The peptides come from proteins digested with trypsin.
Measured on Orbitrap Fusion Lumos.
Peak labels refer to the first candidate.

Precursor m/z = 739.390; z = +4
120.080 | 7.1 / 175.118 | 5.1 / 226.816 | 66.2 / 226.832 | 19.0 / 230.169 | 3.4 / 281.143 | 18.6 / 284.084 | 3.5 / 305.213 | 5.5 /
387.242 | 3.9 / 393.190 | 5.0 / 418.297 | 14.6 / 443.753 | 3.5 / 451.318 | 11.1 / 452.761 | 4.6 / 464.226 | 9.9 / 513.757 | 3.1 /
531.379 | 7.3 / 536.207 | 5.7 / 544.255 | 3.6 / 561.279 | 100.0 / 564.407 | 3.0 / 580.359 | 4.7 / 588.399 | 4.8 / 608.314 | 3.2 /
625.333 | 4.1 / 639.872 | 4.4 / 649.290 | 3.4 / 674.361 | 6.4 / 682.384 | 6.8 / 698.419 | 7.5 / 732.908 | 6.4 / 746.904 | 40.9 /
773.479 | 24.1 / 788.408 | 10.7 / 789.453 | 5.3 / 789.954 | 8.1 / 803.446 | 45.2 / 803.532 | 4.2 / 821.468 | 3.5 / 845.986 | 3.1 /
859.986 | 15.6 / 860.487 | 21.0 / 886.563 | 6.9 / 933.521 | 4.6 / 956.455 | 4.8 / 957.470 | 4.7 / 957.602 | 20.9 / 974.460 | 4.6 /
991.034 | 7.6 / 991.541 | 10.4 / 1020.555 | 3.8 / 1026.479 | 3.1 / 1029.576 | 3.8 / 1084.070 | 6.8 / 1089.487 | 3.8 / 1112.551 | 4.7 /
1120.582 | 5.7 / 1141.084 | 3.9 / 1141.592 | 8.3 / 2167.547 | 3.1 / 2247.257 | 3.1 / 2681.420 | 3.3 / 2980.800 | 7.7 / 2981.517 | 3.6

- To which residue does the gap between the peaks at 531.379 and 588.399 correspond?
  Gap: 57.020 | Match: glycine (G) | Residue mass: 57.021

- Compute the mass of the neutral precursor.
  2953.531 Da, calculated as (m/z − 1.00728) × 4.

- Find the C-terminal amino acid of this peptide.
  R (arginine).

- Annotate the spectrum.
  y1 = 175.12 | y3 = 393.19 | y4 = 464.23 | y5 = 561.28 | y5^2+ = 281.14 | y6 = 674.36 | y7 = 788.41 | y9 = 974.46 | y10 = 1089.49 | b1 = 418.30 | b2 = 531.38 | b3 = 588.40 | b5 = 773.48 | b6 = 886.56 | b7 = 957.60 | b11^2+ = 682.38 | b12^2+ = 746.90 | b13^2+ = 803.45 | b14^2+ = 859.99 | b15^2+ = 933.52 | b16^2+ = 991.03 | b18^2+ = 1084.07 | b19^2+ = 1141.08 | y5-NH3 = 544.26 | y9-H2O = 956.46 | y19-NH3^2+ = 1026.48 | int(PDHGE) = 536.21 | int(PDHGEI) = 649.29 | imm F = 120.08 | intact tag = 305.21 | b14^2+ M+1 = 860.49 | b16^2+ M+1 = 991.54 | b19^2+ M+1 = 1141.59

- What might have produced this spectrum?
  {"[TMTpro]-LIGGQIAPDHGEILFDGENIPAMSR": "99%"}

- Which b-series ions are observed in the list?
  b1, b2, b3, b5, b6, b7, b11, b12, b13, b14, b15, b16, b18 and b19.